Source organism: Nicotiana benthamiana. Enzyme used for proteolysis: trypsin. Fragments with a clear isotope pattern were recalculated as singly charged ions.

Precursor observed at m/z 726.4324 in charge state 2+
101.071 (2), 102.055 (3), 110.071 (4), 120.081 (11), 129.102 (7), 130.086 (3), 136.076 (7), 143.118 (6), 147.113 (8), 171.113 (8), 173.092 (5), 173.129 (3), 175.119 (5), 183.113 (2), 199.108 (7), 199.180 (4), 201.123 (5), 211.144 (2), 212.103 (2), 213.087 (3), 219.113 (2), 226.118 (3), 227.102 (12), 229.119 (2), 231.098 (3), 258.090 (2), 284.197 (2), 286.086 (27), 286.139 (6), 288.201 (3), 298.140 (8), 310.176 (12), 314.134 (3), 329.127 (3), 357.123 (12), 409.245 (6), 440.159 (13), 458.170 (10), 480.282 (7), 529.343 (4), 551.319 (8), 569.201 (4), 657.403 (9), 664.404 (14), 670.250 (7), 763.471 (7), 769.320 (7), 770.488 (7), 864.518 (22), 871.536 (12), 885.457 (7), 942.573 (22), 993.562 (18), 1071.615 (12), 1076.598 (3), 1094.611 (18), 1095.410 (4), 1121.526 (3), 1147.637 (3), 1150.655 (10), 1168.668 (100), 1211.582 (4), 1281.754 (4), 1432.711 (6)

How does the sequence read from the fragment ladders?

The precursor ion at m/z 726.4324 carries charge 2+, so its neutral mass is 1450.850 Da.

y ladder, read from the C-terminal end, beginning with water plus a proton (19.018):
y1 175.119: +156.101 = R
y2 288.201: +113.082 = L/I
y4 529.343: +241.142 = maybe L/I + Q; order not shown
y5 657.403: +128.060 = Q
y6 770.488: +113.085 = L/I
y7 871.536: +101.048 = T
y8 942.573: +71.037 = A
y9 1071.615: +129.042 = E
y10 1168.668: +97.053 = P
y11 1281.754: +113.086 = L/I
From the final y ion to the whole peptide (MH+): 170.10 = maybe A + V, or G + L/I; order not shown

b series, read from the N-terminus, starting from a proton (1.007):
b2 171.113: +170.106 = maybe A + V, or G + L/I; order not shown
b3 284.197: +113.084 = L/I

Result: [170.106]LPEATLQ[241.142]LR, incomplete where a mass is shown. L is written for L/I.

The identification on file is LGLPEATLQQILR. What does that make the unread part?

170.106 Da is LG, whose residues add up to 170.106.
241.142 Da is QI, whose residues add up to 241.143.
The whole peptide comes to 1450.851 Da, against 1450.850 measured.

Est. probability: 99%
Matched peaks: y10 (1168.668) | y8 (942.573) | y9 (1071.615) | y7 (871.536) | y10-H2O (1150.655) | y5 (657.403) | b2 (171.113) | internal PEA (298.140) | y6 (770.488) | a2 (143.118) | y1 (175.119) | y11 (1281.754) | y4 (529.343) | imm E (102.055) | b11-NH3 (1147.637) | y2 (288.201) | imm Q (101.071) | b3 (284.197)